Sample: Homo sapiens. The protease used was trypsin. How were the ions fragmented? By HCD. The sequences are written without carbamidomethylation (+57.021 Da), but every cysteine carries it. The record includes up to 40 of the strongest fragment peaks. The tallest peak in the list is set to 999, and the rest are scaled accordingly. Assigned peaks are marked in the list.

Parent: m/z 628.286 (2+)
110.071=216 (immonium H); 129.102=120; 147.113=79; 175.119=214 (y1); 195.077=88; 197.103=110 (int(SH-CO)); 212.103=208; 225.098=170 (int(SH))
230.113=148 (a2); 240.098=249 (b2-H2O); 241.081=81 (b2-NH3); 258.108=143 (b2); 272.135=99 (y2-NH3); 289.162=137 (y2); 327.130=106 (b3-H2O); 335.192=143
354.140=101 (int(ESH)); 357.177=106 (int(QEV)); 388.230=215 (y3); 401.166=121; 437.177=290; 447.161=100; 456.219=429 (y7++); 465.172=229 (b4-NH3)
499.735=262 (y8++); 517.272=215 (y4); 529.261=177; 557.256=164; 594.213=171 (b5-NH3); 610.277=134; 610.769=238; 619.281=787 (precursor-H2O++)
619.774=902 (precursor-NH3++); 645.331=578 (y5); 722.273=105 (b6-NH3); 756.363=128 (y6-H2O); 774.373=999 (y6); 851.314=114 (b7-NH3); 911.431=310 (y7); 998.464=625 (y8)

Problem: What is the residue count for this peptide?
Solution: 10 amino acid residues.

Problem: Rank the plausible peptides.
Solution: QESHEQEVNR
Estimated confidence: 0.99

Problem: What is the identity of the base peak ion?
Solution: The ion y6 accounts for m/z 774.373: the last 6 residues (EQEVNR), charge 1+.

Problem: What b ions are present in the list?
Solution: b2.